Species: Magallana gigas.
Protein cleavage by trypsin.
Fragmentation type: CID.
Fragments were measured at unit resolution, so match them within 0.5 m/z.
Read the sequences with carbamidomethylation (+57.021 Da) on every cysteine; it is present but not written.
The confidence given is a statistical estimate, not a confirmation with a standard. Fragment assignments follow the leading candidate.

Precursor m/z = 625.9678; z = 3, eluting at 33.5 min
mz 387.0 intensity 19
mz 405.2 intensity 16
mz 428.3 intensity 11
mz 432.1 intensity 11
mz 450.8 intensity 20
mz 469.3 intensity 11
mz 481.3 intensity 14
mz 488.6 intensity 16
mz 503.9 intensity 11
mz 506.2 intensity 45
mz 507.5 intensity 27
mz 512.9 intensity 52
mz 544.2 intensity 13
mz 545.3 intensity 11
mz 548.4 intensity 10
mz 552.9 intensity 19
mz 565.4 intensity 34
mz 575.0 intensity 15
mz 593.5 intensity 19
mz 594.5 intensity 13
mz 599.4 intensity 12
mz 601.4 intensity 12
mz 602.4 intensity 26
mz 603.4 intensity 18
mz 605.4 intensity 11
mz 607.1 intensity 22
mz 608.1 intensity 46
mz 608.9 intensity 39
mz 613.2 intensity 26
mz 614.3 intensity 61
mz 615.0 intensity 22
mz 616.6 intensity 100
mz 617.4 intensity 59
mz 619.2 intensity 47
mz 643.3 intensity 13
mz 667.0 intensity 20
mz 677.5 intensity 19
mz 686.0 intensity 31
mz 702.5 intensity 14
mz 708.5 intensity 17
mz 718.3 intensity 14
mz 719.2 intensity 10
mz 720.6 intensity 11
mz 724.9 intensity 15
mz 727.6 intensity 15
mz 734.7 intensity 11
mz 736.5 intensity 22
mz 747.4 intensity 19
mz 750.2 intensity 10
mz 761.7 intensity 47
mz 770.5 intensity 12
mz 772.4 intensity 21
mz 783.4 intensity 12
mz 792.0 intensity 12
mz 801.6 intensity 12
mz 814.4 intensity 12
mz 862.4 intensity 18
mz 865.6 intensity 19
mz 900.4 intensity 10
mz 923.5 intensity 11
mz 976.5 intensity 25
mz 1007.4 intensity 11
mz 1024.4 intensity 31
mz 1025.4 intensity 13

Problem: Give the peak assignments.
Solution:
y3 +EEK	405.2
y4 +T	506.2
y5 +I	619.2
y6 +Q	747.4
y7 +D	862.4
y8 +N	976.5
y9++ +Q	552.9
y12++ +SQE	724.9
b4	428.3
b6 +SQ	643.3
b7 +E	772.4
b7++	387.0
b8 +Q	900.4
b8++	450.8
b10++ +ND	565.4
b12++ +QI	686.0
b13++ +T	736.5
b15++ or y15-H2O++	865.6

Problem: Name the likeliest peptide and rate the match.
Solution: KLDASQEQNDQITEEK 99%

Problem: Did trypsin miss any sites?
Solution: Yes: after K1 (1 in all).